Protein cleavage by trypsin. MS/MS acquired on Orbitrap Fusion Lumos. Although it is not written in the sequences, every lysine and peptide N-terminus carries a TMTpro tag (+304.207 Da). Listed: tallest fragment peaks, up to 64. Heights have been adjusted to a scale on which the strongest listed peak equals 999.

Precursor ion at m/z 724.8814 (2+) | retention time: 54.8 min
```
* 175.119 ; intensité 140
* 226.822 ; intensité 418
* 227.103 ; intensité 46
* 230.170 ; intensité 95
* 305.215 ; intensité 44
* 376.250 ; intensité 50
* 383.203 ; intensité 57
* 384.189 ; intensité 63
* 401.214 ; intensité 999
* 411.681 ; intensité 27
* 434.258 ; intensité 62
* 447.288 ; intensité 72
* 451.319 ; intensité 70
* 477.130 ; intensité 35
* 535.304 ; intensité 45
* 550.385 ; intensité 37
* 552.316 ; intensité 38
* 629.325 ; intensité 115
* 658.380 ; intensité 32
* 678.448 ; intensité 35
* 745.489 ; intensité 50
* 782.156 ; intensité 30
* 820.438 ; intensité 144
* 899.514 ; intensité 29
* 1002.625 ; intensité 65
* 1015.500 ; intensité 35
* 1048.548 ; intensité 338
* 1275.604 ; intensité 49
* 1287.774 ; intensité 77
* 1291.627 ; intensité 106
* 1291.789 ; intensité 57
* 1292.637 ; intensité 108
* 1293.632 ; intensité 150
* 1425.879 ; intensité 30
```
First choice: ETLGDIDPER [near certain, 99%]
Modifications: only the fixed ones; Error: +0.2 ppm; Intensity explained: 56%; Backbone bonds with an ion: 5 of 9; Measured neutral mass: 1447.748 Da; Residues the ladder does not order: L3-D5, I6-D7, P8-E9
Fragment annotation:
- y1, 175.119
- y3, 401.214
- y5, 629.325
- y9, 1015.500
- b1, 434.258
- b2, 535.304
- b5, 820.438
- b7, 1048.548
- y3-H2O, 383.203
- y3-NH3, 384.189
- int. PE, 227.103
- tag ion, 305.215